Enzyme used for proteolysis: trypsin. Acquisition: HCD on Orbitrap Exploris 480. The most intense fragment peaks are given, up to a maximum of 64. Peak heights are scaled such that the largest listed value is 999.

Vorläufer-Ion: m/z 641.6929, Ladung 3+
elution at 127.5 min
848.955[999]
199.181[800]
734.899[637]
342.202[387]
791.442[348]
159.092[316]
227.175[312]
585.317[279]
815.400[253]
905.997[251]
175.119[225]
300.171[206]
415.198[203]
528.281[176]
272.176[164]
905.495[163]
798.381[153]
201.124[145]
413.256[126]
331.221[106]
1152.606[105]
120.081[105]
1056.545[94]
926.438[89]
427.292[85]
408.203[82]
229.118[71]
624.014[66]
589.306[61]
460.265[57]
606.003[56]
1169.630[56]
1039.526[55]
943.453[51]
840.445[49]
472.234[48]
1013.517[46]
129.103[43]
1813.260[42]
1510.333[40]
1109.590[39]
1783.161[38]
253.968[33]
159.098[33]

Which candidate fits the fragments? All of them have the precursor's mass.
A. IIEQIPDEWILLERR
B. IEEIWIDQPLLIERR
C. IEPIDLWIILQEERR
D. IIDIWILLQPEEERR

It's D: IIDIWILLQPEEERR.

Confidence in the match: 99%
Annotated peaks: W immonium (159.09), y1 (175.12), a2 (199.18), internal ID-CO (201.12), b2 (227.18), internal ID (229.12), internal IW-CO (272.18), internal IW (300.17), y2 (331.22), b3 (342.20), y6++ (408.20), internal IWI (413.26), internal DIW (415.20), y3 (460.27), y7++ (472.23), internal IDIW (528.28), y9++ (585.32), y4 (589.31), y11++ (734.90), y12++ (791.44), y6-NH3 (798.38), y6 (815.40), y13-NH3++ (840.45), y13++ (848.96), y14++ (905.50), y14++ isotope (906.00), y7-NH3 (926.44), y7 (943.45), y8-NH3 (1039.53), y8 (1056.55), y9-NH3 (1152.61), y9 (1169.63)